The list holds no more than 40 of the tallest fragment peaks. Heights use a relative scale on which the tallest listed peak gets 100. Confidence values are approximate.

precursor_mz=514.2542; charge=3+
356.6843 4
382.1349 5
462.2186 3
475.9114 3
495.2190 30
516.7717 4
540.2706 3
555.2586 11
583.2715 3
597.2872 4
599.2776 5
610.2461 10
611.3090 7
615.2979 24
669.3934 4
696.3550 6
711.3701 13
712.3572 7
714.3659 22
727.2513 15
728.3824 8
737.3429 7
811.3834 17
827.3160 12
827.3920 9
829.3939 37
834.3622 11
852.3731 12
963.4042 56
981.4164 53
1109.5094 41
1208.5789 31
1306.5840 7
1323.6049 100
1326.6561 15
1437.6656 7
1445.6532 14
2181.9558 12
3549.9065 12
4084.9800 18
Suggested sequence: DVKEELDLHEDAK
Certainty: weak, 50%
Alternative assignments: DVKEEIDLHEDAK (weak, 50%)
Explained peaks (best match): y6^2+ = 356.6843; internal-HED = 382.1349; y4 = 462.2186; y12^3+ = 475.9114; internal-DLHE = 495.2190; b9^2+ = 540.2706; b5-H2O = 583.2715; y5 = 599.2776; b6-H2O = 696.3550; y6 = 712.3572; b6 = 714.3659; b7-H2O = 811.3834; y7 = 827.3920; b7 = 829.3939; b10 = 1208.5789; b11-NH3 = 1306.5840; b11 = 1323.6049; y11 = 1326.6561

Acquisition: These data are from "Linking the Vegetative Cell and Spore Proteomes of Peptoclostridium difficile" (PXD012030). Species sampled: Clostridioides difficile 630. Conditions of this sample: strain: 630; method: 15N metabolic labelling; ZIC-HILIC fractionation; nanoLC FT-ICR MS/MS. Protein digestion was performed with trypsin.